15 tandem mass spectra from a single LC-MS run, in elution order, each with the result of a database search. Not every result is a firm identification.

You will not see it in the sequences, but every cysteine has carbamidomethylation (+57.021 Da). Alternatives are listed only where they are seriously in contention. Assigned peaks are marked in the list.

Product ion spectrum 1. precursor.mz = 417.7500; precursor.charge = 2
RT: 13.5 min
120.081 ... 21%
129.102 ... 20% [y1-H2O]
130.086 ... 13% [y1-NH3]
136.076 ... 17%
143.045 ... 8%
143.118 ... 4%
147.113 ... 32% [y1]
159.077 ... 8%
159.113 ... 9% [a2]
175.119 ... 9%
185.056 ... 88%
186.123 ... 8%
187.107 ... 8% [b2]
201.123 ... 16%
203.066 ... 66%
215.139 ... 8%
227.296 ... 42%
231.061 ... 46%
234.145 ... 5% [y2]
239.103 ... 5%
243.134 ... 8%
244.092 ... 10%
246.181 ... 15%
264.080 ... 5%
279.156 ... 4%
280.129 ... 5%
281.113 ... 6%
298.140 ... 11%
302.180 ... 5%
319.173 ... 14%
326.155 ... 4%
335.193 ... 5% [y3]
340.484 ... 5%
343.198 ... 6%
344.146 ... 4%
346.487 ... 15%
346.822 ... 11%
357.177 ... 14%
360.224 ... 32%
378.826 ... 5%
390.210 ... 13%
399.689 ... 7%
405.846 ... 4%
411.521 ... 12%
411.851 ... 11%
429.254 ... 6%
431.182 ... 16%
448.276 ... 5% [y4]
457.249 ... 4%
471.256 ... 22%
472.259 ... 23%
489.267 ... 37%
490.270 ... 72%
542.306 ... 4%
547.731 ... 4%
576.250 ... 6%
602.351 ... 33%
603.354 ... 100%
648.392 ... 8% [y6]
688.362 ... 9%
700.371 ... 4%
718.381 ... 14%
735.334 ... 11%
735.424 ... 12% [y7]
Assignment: VSTVLTSK
Estimated confidence: 90%
Mods: none
Chemical formula: C36H67N9O13
Error: -0.5 ppm
Measured neutral mass: 833.485 Da
Cleavage: one end was not made by the enzyme

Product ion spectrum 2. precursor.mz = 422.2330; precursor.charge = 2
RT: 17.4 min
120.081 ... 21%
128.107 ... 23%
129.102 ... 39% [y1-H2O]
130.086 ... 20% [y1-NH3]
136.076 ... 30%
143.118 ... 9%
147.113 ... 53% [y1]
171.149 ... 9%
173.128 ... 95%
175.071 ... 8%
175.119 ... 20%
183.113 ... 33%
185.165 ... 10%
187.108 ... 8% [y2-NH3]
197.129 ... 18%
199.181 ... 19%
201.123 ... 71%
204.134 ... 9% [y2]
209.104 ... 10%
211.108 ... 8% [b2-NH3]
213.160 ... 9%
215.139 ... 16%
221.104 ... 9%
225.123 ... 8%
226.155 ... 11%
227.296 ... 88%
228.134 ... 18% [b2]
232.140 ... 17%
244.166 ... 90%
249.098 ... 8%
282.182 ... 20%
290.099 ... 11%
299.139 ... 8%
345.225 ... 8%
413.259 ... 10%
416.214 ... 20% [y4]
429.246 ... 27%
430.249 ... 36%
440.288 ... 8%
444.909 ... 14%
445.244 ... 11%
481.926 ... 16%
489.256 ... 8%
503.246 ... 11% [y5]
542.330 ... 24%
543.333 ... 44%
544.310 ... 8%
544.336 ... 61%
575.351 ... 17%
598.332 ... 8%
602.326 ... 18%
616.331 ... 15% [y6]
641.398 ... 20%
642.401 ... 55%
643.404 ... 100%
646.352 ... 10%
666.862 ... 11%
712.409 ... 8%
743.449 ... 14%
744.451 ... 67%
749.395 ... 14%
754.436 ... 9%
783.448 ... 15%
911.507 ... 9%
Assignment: INISPDGK
Estimated confidence: 85%
Mods: none
Chemical formula: C36H62N10O13
Error: +2.0 ppm
Measured neutral mass: 842.451 Da
Cleavage: one end was not made by the enzyme

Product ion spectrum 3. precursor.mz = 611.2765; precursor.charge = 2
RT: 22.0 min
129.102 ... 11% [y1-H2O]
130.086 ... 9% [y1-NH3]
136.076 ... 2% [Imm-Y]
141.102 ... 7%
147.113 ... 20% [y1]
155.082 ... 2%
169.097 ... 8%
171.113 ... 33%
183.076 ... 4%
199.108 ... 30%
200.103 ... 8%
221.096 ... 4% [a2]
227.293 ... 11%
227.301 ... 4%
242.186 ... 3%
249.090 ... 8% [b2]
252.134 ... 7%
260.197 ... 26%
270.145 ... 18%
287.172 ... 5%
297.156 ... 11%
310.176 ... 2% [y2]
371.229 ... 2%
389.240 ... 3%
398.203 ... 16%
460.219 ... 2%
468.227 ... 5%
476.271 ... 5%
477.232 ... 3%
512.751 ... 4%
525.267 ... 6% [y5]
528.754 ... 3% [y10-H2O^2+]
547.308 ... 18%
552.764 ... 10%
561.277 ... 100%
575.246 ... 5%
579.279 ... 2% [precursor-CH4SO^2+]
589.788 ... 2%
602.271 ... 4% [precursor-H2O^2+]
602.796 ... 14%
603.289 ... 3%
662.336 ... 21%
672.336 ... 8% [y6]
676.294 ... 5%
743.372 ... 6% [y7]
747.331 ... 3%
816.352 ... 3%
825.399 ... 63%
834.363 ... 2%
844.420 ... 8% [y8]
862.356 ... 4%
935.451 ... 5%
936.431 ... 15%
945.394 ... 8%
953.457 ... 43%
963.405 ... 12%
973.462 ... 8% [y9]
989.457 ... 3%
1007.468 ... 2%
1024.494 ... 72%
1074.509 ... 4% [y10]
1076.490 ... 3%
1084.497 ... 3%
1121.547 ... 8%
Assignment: M(+15.99)TETAFGSAYK
Estimated confidence: 90%
Mods: oxidation on M1
Chemical formula: C53H80N12O19S
Error: +0.1 ppm
Measured neutral mass: 1220.538 Da
Cleavage: one end was not made by the enzyme

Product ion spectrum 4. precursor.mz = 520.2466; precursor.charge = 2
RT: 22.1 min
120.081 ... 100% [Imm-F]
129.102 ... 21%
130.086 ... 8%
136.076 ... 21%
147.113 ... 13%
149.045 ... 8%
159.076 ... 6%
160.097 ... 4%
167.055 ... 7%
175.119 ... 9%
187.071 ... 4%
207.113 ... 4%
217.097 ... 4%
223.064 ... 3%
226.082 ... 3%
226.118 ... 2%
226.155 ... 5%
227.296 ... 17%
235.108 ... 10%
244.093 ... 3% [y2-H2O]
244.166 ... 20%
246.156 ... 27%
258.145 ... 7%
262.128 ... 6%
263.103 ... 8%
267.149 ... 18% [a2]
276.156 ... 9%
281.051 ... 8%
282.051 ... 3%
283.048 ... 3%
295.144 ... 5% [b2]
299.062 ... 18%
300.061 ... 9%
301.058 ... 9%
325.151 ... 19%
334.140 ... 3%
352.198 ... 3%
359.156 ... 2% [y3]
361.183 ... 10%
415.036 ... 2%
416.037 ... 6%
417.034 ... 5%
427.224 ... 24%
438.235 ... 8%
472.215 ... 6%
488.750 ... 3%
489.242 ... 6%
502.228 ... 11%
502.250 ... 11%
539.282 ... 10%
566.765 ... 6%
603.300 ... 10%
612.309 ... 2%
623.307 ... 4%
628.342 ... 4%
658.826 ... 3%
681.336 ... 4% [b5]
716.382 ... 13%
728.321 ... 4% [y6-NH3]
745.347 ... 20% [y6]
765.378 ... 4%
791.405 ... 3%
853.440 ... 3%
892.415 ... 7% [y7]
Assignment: FFTREPQD
Estimated confidence: 40%
Measured neutral mass: 1038.479 Da

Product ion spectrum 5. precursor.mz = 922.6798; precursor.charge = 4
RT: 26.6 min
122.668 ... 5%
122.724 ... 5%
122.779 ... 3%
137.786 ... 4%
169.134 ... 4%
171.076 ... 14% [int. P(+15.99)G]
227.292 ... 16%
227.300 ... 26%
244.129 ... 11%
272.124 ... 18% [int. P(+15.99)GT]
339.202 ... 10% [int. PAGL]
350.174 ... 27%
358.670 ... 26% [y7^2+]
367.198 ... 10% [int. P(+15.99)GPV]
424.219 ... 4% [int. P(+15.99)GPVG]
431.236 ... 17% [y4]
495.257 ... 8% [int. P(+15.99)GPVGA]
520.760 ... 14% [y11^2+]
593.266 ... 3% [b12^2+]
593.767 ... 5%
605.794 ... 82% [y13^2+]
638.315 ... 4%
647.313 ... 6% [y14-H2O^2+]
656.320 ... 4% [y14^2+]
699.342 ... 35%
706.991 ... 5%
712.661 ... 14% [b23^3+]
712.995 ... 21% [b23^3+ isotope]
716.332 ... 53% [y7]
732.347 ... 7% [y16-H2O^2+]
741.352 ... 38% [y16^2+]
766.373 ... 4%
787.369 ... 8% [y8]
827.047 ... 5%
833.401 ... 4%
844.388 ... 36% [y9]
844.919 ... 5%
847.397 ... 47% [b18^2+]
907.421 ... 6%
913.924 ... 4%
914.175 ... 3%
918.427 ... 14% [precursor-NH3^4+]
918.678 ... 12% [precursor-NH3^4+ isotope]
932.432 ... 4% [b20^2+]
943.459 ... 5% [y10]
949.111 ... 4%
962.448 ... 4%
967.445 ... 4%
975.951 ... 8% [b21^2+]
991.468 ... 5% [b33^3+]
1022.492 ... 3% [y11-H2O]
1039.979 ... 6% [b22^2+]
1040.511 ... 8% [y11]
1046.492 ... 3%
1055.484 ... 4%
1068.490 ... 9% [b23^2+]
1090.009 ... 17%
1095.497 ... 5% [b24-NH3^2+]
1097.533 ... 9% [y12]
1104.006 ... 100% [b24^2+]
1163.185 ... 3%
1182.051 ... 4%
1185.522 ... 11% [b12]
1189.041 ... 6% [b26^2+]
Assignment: DGAVGERGDRGDP(+15.99)GPAGLP(+15.99)GSQGAP(+15.99)GTP(+15.99)GPVGAP(+15.99)GDAGQR
Estimated confidence: 35%
Measured neutral mass: 3686.690 Da

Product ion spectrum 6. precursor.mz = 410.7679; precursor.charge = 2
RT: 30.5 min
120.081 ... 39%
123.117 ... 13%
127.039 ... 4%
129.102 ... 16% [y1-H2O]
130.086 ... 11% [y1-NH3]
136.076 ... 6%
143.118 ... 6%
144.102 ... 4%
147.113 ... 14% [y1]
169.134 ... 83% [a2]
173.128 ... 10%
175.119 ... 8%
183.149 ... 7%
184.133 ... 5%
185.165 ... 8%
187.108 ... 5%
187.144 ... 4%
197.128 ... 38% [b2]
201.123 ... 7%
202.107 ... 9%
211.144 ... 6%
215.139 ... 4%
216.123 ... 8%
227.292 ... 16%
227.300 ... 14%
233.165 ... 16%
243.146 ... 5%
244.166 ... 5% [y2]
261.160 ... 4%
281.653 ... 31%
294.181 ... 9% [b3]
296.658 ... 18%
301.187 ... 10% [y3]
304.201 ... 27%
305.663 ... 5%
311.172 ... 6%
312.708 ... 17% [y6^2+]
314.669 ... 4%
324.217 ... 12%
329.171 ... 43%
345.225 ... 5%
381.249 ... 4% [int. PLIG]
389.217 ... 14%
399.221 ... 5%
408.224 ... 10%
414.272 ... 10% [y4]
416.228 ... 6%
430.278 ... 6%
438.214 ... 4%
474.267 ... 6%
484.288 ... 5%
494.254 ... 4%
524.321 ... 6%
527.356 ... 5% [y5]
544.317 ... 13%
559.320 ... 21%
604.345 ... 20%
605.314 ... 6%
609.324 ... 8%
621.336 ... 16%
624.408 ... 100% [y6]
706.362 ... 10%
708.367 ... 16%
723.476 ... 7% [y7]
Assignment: PVPLIGPK
Estimated confidence: 99%
Mods: none
Chemical formula: C40H69N9O9
Error: -0.7 ppm
Measured neutral mass: 819.521 Da

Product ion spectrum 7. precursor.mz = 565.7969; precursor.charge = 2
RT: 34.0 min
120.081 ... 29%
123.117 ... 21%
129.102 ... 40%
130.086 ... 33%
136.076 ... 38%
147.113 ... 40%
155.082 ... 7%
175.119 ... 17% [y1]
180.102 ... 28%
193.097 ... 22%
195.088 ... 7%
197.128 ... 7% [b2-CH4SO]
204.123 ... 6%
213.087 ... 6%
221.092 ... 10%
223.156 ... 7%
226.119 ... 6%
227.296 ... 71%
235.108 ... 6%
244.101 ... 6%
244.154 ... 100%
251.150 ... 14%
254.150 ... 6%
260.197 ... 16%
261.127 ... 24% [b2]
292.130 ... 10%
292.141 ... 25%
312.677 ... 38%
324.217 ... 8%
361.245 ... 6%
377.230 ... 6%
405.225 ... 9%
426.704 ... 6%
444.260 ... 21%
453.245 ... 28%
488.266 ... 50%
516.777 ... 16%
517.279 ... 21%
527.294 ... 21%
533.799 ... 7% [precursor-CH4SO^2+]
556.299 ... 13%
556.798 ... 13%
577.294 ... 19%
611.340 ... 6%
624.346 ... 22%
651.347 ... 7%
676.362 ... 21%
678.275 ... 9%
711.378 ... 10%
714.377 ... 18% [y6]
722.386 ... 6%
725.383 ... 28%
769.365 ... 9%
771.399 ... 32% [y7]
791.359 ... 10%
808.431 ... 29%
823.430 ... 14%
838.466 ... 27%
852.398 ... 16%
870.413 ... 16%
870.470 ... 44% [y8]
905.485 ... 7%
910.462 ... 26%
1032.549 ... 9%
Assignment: LM(+15.99)VGPVDEVR
Estimated confidence: 75%
Measured neutral mass: 1129.579 Da

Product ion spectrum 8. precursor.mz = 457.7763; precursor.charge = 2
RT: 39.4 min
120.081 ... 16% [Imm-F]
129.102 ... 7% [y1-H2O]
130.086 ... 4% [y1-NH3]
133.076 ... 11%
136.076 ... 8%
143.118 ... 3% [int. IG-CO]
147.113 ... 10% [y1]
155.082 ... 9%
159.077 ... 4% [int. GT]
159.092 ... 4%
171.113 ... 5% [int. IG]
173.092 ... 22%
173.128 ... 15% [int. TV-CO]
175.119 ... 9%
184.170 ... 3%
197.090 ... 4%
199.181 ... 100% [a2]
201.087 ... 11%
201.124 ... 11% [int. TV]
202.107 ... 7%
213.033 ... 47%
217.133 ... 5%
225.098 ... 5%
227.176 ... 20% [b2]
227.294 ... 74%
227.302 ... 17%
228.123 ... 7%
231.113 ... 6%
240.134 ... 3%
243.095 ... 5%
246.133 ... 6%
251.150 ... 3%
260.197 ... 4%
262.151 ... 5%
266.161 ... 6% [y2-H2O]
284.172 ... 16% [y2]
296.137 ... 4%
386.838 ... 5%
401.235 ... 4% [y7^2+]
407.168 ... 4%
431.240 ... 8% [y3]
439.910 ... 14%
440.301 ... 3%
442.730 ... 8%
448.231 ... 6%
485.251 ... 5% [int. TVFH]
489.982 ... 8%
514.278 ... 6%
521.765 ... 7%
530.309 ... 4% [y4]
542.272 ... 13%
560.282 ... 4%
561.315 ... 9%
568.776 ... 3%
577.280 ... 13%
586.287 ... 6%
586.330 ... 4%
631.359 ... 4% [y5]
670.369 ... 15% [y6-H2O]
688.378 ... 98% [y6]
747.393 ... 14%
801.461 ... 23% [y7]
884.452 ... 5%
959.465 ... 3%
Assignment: LIGTVFHK
Estimated confidence: 99%
Mods: none
Chemical formula: C44H71N11O10
Error: -0.5 ppm
Measured neutral mass: 913.538 Da
Cleavage: one end was not made by the enzyme

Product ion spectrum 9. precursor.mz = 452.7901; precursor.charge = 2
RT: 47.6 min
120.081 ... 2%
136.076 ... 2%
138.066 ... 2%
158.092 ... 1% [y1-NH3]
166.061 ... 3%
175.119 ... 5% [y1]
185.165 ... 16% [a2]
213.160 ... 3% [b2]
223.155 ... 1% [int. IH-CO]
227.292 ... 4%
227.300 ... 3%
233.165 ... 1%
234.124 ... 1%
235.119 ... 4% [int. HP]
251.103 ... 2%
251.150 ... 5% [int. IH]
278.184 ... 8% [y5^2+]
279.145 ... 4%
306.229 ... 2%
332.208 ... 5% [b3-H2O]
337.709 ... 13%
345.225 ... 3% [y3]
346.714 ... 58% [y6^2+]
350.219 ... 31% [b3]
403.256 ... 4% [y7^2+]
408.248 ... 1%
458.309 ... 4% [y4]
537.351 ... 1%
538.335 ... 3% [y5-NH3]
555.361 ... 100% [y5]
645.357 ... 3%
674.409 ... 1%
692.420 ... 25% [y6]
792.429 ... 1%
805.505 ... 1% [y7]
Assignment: VIHPLGLR
Estimated confidence: 99%
Mods: none
Chemical formula: C42H73N13O9
Error: +0.2 ppm
Measured neutral mass: 903.566 Da
Cleavage: one end was not made by the enzyme

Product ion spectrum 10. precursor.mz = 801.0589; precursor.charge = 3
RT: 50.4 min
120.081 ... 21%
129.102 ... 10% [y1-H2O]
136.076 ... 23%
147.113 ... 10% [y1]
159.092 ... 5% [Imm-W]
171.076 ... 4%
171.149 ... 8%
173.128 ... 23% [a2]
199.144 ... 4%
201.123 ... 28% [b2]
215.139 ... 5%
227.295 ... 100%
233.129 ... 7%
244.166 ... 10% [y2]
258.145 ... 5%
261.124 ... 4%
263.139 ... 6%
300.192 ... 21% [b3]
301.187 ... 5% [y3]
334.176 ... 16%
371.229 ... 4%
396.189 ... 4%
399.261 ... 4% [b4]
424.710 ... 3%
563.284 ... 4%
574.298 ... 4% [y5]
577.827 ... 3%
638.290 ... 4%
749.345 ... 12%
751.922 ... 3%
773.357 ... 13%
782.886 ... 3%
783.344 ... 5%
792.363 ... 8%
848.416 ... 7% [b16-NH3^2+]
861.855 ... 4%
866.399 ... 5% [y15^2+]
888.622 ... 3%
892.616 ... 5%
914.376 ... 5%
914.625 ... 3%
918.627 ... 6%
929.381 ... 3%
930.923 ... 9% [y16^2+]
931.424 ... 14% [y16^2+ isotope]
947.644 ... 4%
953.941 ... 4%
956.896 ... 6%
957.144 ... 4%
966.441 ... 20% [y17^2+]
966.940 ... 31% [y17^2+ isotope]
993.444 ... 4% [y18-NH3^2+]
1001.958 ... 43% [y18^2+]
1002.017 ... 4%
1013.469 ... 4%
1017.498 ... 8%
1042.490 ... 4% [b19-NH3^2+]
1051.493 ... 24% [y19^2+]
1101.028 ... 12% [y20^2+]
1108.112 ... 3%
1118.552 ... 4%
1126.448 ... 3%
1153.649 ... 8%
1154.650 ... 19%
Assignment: SLVVAAEEGEREQNSLDSWGPK
Estimated confidence: 99%
Mods: none
Chemical formula: C102H161N29O38
Error: -0.4 ppm
Measured neutral mass: 2400.155 Da
Cleavage: one end was not made by the enzyme

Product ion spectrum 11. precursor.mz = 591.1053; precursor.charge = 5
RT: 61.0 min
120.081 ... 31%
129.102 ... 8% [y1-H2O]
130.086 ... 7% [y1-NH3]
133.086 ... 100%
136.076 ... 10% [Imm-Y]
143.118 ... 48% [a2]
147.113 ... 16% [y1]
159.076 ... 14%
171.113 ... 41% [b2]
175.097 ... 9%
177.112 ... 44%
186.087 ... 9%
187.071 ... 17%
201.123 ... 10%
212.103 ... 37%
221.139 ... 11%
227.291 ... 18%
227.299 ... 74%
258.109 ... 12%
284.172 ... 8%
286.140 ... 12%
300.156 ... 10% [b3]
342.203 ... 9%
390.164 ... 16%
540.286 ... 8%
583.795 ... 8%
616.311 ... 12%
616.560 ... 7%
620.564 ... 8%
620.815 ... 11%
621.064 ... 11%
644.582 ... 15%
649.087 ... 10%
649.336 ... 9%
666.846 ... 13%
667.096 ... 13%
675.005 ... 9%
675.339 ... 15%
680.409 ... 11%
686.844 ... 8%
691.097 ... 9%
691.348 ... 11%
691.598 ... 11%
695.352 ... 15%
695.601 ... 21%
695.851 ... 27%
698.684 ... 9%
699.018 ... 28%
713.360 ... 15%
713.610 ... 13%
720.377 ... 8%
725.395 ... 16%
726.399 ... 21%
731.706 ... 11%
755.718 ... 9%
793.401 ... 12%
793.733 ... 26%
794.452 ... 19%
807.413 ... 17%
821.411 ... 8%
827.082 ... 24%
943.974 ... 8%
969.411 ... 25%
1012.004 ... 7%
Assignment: VAEAVSSPAGVGVTWLEPDYQVYLNASK selected as M+1
Estimated confidence: 50%
Measured neutral mass: 2950.490 Da (M+1 peak)

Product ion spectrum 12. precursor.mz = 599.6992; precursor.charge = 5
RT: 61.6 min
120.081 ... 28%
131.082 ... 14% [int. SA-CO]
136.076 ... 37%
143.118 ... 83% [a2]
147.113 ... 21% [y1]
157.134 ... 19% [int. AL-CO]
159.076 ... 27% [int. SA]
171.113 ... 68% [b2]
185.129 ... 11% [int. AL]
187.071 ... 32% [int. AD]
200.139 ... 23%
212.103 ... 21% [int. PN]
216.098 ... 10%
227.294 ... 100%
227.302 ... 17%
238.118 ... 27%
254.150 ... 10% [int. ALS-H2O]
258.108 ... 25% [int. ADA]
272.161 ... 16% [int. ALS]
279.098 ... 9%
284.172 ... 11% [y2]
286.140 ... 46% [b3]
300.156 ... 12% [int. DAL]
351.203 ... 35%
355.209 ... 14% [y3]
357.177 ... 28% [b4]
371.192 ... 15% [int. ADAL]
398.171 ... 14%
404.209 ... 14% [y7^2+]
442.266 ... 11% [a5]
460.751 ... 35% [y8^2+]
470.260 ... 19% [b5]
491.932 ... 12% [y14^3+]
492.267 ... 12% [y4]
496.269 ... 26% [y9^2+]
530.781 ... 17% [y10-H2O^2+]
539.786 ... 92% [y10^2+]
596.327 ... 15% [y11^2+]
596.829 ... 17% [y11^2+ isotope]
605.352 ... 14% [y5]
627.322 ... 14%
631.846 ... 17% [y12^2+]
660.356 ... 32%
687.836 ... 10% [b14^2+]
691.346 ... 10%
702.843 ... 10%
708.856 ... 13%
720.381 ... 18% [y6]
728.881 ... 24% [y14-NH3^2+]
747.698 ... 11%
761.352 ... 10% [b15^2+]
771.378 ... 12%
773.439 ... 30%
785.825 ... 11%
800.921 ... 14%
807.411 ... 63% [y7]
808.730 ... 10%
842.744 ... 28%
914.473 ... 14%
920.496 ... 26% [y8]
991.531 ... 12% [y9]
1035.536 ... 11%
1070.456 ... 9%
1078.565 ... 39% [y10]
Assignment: VADALT(-18.01)NAVAHVDDM(+15.99)PNALSALSDLHAHK
Estimated confidence: 35%
Alternatives: VADALTNAVAHVD(-18.01)DM(+15.99)PNALSALSDLHAHK, probability 20%; VADALTNAVAHVDD(-18.01)M(+15.99)PNALSALSDLHAHK, probability 20%
Measured neutral mass: 2993.460 Da

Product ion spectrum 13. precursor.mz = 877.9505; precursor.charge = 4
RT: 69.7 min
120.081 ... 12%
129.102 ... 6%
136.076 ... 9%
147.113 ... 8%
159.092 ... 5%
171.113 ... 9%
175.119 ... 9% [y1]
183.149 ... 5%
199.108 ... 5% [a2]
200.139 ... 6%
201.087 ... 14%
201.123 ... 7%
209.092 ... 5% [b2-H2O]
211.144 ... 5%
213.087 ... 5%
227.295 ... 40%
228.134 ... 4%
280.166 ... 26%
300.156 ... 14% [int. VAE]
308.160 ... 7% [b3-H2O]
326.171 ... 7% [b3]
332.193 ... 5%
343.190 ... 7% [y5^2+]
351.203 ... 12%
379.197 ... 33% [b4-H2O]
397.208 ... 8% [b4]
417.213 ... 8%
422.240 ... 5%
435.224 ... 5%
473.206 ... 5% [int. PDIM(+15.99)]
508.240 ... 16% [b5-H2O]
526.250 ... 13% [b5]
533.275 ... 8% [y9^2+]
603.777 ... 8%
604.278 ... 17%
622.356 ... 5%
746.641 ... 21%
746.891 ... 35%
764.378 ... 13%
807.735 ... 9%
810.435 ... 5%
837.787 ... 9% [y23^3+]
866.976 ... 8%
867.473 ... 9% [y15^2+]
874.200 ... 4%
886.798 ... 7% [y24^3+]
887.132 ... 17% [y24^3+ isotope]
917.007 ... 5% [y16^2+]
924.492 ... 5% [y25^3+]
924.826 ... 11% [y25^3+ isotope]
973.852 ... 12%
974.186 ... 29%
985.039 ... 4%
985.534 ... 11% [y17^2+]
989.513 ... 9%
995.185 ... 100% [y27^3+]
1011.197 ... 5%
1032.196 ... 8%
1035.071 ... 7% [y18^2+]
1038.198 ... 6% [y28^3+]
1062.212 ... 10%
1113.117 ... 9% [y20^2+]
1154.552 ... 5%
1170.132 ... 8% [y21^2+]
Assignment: EPVAEPDIM(+15.99)ATNGVVHVITNVLQPPAN(+0.98)RPQER
Estimated confidence: 60%
Alternatives: EPVAEP(+15.99)DIMATNGVVHVITNVLQPPAN(+0.98)RPQER, probability 15%
Measured neutral mass: 3507.773 Da

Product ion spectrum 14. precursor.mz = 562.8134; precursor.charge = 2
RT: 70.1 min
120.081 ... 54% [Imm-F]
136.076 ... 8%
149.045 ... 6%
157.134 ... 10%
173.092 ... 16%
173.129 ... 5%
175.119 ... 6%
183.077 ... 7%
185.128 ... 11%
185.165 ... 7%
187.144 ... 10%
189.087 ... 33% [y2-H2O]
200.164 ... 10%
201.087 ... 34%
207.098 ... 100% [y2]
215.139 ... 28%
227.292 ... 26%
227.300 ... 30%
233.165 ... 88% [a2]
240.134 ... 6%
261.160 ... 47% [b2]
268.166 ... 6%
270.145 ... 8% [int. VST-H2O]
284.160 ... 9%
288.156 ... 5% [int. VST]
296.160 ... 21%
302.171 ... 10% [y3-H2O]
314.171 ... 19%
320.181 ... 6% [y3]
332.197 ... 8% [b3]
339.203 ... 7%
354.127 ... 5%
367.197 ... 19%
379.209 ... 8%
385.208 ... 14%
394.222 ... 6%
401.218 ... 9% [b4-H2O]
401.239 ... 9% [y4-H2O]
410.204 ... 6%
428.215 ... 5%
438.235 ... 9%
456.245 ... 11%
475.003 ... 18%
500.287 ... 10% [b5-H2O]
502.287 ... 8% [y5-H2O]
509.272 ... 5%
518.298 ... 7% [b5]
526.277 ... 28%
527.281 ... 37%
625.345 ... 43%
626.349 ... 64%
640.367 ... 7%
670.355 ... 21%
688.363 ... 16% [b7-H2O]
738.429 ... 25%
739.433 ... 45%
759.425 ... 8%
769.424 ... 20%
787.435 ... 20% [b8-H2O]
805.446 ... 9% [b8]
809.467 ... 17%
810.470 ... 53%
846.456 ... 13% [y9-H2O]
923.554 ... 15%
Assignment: FLASVSTVLTS
Estimated confidence: 99%
Mods: none
Chemical formula: C51H85N11O17
Error: -0.2 ppm
Measured neutral mass: 1123.612 Da
Cleavage: one end was not made by the enzyme

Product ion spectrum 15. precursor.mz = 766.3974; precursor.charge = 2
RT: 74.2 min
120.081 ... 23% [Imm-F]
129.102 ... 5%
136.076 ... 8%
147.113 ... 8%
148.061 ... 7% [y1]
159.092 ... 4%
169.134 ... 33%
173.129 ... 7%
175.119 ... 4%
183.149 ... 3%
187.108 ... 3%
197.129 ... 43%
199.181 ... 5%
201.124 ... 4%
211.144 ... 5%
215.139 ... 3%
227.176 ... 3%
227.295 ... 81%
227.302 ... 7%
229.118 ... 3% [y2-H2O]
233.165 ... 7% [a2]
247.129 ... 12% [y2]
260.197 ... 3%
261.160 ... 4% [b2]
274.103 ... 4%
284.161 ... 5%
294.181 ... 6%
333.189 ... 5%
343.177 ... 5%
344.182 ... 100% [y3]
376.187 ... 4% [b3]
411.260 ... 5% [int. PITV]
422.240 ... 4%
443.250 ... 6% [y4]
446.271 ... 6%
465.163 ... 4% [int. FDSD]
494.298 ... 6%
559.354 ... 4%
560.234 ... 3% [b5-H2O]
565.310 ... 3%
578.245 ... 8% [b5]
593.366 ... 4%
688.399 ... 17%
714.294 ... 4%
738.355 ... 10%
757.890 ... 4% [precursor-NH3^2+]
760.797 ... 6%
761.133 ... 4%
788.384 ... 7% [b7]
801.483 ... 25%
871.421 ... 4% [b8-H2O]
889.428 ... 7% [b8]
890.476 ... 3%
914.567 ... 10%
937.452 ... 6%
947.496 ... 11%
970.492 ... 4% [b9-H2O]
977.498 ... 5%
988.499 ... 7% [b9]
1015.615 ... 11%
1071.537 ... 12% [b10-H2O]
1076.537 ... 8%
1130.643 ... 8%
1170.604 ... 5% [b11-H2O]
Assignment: LFDSDPITVTVPVE
Estimated confidence: 99%
Mods: none
Chemical formula: C70H110N14O24
Error: -1.0 ppm
Measured neutral mass: 1530.780 Da
Cleavage: one end was not made by the enzyme

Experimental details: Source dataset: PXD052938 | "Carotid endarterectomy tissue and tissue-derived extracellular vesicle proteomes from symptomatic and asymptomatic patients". The biological material was derived from Homo sapiens. Carotid endarterectomy specimens from symptomatic and asymptomatic patients were dissected into the maximally diseased plaque zone and adjacent marginal zones. Extracellular vesicles were isolated from each region and profiled by label-free proteomics alongside a subset of intact tissues. The aim is to see how the plaque vesicle proteome differs by symptom status and tissue region. Digestion of the proteins employed trypsin. The spectra come from Orbitrap Exploris 480, and fragmentation was by HCD.